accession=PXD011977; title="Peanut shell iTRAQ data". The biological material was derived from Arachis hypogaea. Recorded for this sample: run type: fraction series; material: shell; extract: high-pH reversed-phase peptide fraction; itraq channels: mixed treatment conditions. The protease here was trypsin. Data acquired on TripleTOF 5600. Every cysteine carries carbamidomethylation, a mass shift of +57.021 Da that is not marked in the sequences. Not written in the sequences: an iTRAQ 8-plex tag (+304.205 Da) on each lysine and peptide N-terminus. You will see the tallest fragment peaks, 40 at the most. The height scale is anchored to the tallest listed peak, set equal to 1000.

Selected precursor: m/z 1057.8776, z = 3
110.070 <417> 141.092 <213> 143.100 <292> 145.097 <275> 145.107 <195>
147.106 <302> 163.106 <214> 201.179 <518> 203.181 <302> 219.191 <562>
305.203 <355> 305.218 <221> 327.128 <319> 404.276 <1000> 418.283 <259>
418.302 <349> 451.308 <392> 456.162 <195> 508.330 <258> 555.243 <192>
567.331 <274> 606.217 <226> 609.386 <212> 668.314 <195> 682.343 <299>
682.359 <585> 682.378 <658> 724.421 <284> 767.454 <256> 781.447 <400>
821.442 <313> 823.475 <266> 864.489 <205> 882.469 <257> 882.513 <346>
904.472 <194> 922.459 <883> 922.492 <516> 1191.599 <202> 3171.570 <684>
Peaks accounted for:
y2 +GK 508.330
y3 +T 609.386
y3(2+) 305.203
y5 +SA 767.454
b1 +V 404.276
b3 +YD 682.378
b4 +V 781.447
b5-18 864.489
internal PGGD 327.128
internal PGGDEV 555.243
Imm-H 110.070
Peptide call: VYDVTPFMDDHPGGDEVLLSATGK
Certainty: 0.90
Modified residues: only the fixed ones
Calculated monoisotopic mass: 3170.6055 Da
Precursor error: +1.7 ppm
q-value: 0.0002
Protein: Cytochrome b5 heme-binding domain-containing protein (Ahy_A08g037941, A0A445BS87)
Position in protein: 30-53
Protein's organism: Arachis hypogaea
Precursor neutral mass: 3170.611 Da
Order not fixed by the main ion series: Y2-D3, T5-L19, S20-A21, G23-K24